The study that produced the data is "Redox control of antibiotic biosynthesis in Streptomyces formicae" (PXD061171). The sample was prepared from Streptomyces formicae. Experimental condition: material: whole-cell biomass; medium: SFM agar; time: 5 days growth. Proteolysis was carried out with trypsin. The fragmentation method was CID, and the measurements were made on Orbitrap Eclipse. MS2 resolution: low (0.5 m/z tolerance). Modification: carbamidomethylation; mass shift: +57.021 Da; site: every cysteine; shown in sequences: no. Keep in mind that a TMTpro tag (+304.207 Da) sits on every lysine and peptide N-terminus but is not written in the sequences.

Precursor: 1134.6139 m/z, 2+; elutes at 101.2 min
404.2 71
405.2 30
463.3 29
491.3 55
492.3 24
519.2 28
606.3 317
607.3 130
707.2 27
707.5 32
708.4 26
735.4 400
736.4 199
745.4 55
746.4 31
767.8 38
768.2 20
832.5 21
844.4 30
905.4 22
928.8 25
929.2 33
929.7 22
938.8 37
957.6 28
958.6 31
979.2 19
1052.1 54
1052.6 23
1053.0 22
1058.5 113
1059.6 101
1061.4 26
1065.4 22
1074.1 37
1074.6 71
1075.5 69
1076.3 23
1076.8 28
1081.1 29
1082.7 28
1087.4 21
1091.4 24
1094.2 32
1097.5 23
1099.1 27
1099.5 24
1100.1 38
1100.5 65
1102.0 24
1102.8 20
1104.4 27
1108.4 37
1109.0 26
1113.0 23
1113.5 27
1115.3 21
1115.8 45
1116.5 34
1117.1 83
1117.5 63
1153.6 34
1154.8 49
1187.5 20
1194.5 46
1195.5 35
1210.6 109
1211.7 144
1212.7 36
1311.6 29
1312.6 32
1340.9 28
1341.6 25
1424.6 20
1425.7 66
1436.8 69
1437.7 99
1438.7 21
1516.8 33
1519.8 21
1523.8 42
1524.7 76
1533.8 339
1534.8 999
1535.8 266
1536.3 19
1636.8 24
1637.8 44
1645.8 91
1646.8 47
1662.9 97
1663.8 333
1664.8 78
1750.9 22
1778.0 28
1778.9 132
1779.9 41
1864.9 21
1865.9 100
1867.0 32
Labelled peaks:
- 404.2: y(3)
- 463.3: a(1)
- 491.3: b(1)
- 492.3: b(1) M+1
- 519.2: y(4)
- 606.3: b(2)
- 607.3: b(2) M+1
- 735.4: b(3)
- 736.4: b(3) M+1
- 745.4: y(6)
- 746.4: y(6) M+1
- 844.4: y(7)
- 957.6: y(8)
- 1058.5: b(6)
- 1097.5: b(7)-H2O
- 1153.6: y(10)
- 1194.5: b(8)-H2O
- 1195.5: b(8)-H2O M+1
- 1210.6: y(11)
- 1311.6: b(9)
- 1424.6: b(10)
- 1436.8: y(13)
- 1523.8: b(11)
- 1533.8: y(14)
- 1636.8: b(12)
- 1645.8: y(15)-NH3
- 1646.8: y(15)-NH3 M+1
- 1662.9: y(15)
- 1778.0: y(16)
- 1864.9: b(14)
Matches:
1) WDEPPEGPVLVLLDQTR (99%)
Modified residues: only the fixed ones
Theoretical neutral mass: 2267.2122 Da
Error: +0.4 ppm
Protein: Methylthioribose-1-phosphate isomerase (mtnA, A0A291Q9K0)
Residues: 28-44
Taxon: Streptomyces formicae
Measured neutral mass: 2267.213 Da
Residues whose order the peaks leave open: P5-E6, P8-V9, Q15-R17